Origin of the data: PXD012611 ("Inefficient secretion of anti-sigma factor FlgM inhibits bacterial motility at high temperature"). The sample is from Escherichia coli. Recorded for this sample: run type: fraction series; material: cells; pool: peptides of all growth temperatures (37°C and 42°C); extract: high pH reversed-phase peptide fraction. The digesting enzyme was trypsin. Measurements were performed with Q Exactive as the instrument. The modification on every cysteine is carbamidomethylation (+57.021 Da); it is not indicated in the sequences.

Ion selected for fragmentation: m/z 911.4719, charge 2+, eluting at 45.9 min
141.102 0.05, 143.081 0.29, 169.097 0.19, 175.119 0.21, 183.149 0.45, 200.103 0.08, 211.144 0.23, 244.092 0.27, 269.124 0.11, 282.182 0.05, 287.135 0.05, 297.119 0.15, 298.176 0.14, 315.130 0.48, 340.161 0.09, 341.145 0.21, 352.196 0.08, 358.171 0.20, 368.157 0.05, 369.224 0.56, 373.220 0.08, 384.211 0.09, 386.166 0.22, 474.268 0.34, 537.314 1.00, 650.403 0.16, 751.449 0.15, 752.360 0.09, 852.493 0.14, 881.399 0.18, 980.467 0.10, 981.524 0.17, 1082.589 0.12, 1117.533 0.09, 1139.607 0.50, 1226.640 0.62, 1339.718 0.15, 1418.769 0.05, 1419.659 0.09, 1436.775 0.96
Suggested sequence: AAGDAPLSGTETTLPAPPR, probability 0.99
Theoretical neutral mass: 1820.9268 Da; Intensity explained: 84%; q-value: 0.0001; Protein's organism: Escherichia coli; Precursor neutral mass: 1820.929 Da
Assignments: 175.119 -> y1, 369.224 -> y3, 537.314 -> y5, 650.403 -> y6, 751.449 -> y7, 852.493 -> y8, 1082.589 -> y10, 1139.607 -> y11, 1226.640 -> y12, 1339.718 -> y13, 1436.775 -> y14, 143.081 -> b2, 200.103 -> b3, 315.130 -> b4, 386.166 -> b5, 352.196 -> y3-17, 1418.769 -> y14-18, 297.119 -> b4-18, 368.157 -> b5-18, 287.135 -> a4, 358.171 -> a5, 141.102 -> internal-AP-28, 169.097 -> internal-AP, 183.149 -> internal-PL-28, 211.144 -> internal-PL, 244.092 -> internal-AGD, 282.182 -> internal-APL, 298.176 -> internal-PLS, 341.145 -> internal-GDAP